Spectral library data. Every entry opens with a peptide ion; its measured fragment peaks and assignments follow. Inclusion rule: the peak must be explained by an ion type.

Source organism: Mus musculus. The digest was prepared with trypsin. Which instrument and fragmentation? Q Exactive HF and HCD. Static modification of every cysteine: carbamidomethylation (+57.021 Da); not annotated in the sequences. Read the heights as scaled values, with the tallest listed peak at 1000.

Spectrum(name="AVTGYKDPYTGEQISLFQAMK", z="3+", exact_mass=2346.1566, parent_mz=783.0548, m_z=np.array([824.428,143.117,136.075,171.112,129.102,624.315,937.511,349.189,147.112,120.080,735.359,159.076,737.398,276.133,187.071,995.477,278.152,1282.584,201.123,130.086,1065.571,240.097,347.169,315.128,1048.544,258.108,460.220,311.170,1096.529,288.119,717.359,1153.545,173.127,464.208,416.176,1251.631]), relInt=np.array([1000,795,473,463,427,391,344,322,285,280,267,217,209,183,163,155,142,140,138,138,137,132,129,126,115,112,107,105,98,94,94,91,90,87,84,80]), annotation=["y_7","a_2","Y immonium","b_2","y_1-H2O","y_5","y_8","y_3","y_1","F immonium","b_7","int. TG","y_6","int. FQ","int. GE","b_9","y_2","b_12","int. VT","y_1-NH3","y_9","int. EQ-H2O","int. FQA","int. GEQ","y_9-NH3","int. EQ","y_4-NH3","b_4-H2O","b_10","int. TGE","b_7-H2O","b_11","int. VT-CO","int. GYKD","int. TGEQ","y_11"])
Confidence: 99%

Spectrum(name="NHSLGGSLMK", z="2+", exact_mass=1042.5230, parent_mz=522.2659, m_z=np.array([129.102,252.108,235.081,147.112,792.422,130.086,278.152,592.305,173.128,705.393,465.239,224.113,183.112,201.122,322.114,653.300,315.164,321.128,339.139,635.285,748.371,456.236]), relInt=np.array([1000,633,558,454,385,366,191,151,139,132,108,108,107,89,84,77,48,46,44,39,38,36]), annotation=["y_1-H2O","b_2","b_2-NH3","y_1","y_8","y_1-NH3","y_2","y_6","int. SL-CO","y_7","y_9²⁺","a_2","int. SL-H2O","int. SL","b_3-NH3","b_7","int. SLGG","b_3-H2O","b_3","b_7-H2O","b_8-H2O","y_9-H2O²⁺"])
Confidence: 99%

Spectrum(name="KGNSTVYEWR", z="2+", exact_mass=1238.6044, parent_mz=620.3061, m_z=np.array([1111.510,361.196,175.118,940.446,653.304,752.370,853.419,1054.490,136.076,283.139,159.091,186.122,158.092,344.169,490.240,1093.505,272.172,169.097]), relInt=np.array([1000,865,652,359,353,317,283,256,237,230,130,93,90,87,86,82,70,59]), annotation=["y_9","y_2","y_1","y_7","y_4","y_5","y_6","y_8","Y immonium","b_3-NH3","W immonium","b_2","y_1-NH3","y_2-NH3","y_3","y_9-H2O","a_3","b_2-NH3"])
Confidence: 99%